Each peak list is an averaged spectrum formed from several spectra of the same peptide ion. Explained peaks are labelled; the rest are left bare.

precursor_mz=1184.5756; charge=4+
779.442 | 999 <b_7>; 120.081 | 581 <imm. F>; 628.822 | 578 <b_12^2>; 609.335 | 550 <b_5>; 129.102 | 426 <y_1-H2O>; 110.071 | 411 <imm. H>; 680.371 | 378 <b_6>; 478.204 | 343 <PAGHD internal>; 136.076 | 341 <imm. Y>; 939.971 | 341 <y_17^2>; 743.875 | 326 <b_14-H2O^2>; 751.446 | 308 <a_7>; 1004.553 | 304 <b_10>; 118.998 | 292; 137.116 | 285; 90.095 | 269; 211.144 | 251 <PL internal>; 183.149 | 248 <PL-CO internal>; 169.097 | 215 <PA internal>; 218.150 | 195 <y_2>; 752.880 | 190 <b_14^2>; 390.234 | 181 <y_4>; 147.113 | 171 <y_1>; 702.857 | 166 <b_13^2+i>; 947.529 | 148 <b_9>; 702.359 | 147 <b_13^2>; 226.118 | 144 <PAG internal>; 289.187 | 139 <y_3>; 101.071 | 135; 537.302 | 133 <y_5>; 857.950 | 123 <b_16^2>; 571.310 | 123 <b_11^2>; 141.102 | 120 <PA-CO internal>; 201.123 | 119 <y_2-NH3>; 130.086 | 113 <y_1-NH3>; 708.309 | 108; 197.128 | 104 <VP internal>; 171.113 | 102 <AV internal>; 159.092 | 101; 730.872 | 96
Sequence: Q[Gln->pyro-Glu]RILDAVPAGHDFTPLMTCYLTDSLDPNELERGFNEGVFTAAK
Conf.: 90%
PTMs: cyclisation to pyroglutamate on Q1
Elemental formula: C210H320N54O67S2
Calculated monoisotopic mass: 4734.2734 Da
Backbone bonds with an ion: 16 of 42
Protein match: Dihydroorotase (pyrC, P05020)
Order not shown by the fragments: Q1-D5, P8-A9, P15-L16, M17-D26, P27-V38

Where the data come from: The origin of the sample is Escherichia coli. Dissociation method: HCD.